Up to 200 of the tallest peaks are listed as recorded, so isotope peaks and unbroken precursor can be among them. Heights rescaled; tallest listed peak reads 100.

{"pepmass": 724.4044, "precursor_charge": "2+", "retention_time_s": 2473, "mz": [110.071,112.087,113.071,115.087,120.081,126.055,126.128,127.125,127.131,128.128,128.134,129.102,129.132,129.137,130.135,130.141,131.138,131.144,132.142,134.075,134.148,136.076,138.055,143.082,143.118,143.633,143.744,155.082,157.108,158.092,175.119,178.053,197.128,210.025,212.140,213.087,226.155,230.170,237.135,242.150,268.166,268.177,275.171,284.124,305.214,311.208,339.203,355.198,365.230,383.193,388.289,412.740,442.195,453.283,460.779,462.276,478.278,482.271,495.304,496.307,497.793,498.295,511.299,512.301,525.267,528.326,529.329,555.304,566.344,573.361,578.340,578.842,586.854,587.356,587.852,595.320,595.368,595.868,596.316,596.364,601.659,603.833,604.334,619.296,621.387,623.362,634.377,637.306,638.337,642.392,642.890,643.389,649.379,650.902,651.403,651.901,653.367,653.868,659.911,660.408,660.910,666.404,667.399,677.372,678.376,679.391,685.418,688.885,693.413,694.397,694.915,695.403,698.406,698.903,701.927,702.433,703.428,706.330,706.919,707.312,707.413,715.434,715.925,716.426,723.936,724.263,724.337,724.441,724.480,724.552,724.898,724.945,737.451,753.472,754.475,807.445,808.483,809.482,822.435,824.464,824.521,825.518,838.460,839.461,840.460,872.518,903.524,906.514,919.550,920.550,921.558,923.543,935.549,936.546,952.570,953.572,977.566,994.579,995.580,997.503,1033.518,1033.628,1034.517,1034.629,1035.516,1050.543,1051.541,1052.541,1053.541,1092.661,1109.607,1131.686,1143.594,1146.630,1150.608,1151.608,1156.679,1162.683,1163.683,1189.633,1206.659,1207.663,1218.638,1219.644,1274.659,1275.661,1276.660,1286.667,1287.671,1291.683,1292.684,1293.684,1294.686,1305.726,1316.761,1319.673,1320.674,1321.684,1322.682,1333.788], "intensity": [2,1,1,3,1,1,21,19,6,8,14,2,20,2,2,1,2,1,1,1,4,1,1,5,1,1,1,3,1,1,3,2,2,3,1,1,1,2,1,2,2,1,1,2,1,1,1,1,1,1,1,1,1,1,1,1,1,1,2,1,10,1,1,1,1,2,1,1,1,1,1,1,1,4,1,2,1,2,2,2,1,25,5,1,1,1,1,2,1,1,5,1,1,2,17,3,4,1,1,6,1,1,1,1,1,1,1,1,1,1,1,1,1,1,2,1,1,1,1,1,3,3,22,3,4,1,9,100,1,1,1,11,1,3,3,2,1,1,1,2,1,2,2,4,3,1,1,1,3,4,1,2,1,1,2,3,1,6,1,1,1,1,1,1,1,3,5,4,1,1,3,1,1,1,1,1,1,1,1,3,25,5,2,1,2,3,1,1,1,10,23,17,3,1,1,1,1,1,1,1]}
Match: AAVPDAVGK[TMTpro]C[Carbamidomethyl]R (0.99)
Intensity explained: 36%; Residues the ladder does not order: V7-C10
Fragment matches:
- immonium R-NH3, 112.09
- a_2, 115.09
- reporter, 126.13
- reporter, 127.13
- reporter, 127.13
- reporter, 128.13
- reporter, 128.13
- reporter, 129.13
- reporter, 129.14
- reporter, 130.14
- reporter, 130.14
- reporter, 131.14
- reporter, 131.14
- reporter, 132.14
- reporter, 134.15
- b_2, 143.08
- y_1-H2O, 157.11
- y_1-NH3, 158.09
- y_1, 175.12
- b_3, 242.15
- internal AVP, 268.17
- internal PDA, 284.12
- intact tag, 305.21
- a_4, 311.21
- b_4, 339.20
- internal AVPD, 383.19
- y_5 2+, 462.28
- y_6 2+, 497.79
- y_6 2+ iso1, 498.30
- b_6, 525.27
- y_7 2+, 555.30
- y_8-NH3 2+, 595.32
- y_8 2+, 603.83
- y_8 2+ iso1, 604.33
- y_9 2+, 653.37
- y_9 2+ iso1, 653.87
- y_10 2+, 688.89
- y_4-NH3, 807.45
- internal PDAVGK[TMTpro], 872.52
- y_5-NH3, 906.51
- y_5, 923.54
- y_6, 994.58
- y_6 iso1, 995.58
- y_7, 1109.61
- y_8-NH3, 1189.63
- y_8, 1206.66
- y_8 iso1, 1207.66
- y_9, 1305.73

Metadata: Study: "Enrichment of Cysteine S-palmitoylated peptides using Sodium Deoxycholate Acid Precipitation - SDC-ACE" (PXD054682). Species listed for the study: Acyrthosiphon pisum and Mus musculus. Experimental condition: material: tissue membrane protein fraction (pooled TMT mix of six tissues); tmt channels: kidney, heart, brain, liver, brown adipose tissue, white adipose tissue (2 replicates each), tissue mixture; extract: SDC-ACE enriched de-palmitoylated peptides; method: TMTpro labelling, high pH RP fractionation, Orbitrap Exploris 480, HCD; fraction: high pH fraction 05. Proteins were digested with trypsin. For these spectra the fragmentation method was HCD.